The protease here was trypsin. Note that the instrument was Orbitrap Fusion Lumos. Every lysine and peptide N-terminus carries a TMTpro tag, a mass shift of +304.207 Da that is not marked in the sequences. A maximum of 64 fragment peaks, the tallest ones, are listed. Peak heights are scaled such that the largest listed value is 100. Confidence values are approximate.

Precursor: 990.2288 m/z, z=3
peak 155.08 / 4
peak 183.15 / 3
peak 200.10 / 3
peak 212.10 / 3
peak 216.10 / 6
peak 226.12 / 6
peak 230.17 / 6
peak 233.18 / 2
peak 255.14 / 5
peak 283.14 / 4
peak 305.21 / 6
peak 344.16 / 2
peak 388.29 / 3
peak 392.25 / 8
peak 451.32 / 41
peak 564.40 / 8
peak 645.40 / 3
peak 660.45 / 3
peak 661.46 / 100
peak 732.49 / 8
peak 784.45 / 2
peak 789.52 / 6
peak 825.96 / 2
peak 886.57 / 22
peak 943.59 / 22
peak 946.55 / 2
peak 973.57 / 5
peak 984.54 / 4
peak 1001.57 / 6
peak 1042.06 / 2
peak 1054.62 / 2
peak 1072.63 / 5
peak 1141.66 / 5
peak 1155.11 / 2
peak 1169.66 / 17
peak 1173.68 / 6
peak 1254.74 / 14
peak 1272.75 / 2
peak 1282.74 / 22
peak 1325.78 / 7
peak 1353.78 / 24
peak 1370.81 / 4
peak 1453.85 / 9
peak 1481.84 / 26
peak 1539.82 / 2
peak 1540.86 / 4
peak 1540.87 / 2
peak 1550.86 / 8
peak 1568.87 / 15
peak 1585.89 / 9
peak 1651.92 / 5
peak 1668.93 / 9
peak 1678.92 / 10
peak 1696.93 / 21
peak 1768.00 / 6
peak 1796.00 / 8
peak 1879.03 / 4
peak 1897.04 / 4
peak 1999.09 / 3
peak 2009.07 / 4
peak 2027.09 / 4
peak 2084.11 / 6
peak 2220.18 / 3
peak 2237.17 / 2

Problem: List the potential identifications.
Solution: SPRPTSAPAIAQSQVTEGPGAPIK
Confidence: 99%
Next best: none

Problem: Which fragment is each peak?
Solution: y1+ (451.32), y2+ (564.40), y3+ (661.46), y4+ (732.49), y5+ (789.52), y6+ (886.57), y7+ (943.59), y8+ (1072.63), y9+ (1173.68), y10+ (1272.75), b1+ (392.25), b3+ (645.40), b7+ (1001.57), b9+ (1169.66), b10+ (1282.74), b11+ (1353.78), b12+ (1481.84), b13+ (1568.87), b14+ (1696.93), b15+ (1796.00), b16+ (1897.04), b18++ (1042.06), b20+ (2237.17), y8-H2O+ (1054.62), y10-H2O+ (1254.74), y14-H2O+ (1668.93), b13-H2O+ (1550.86), b14-H2O+ (1678.92), b16-H2O+ (1879.03), b17-NH3+ (2009.07), a7+ (973.57), a9+ (1141.66), a11+ (1325.78), a12+ (1453.85), a13+ (1540.87), a15+ (1768.00), internal-GP (155.08), internal-AQ (200.10), internal-GPG (212.10), internal-QS (216.10), internal-PGA (226.12), internal-GPGA (283.14), internal-QSQ (344.16), whole tag (305.21)

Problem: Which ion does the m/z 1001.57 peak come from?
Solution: The signal at m/z 1001.57 corresponds to b7+, namely the first 7 residues (SPRPTSA), charge 1+.

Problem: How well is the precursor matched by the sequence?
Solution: The error is +0.2 ppm, given a calculated m/z of 990.2286.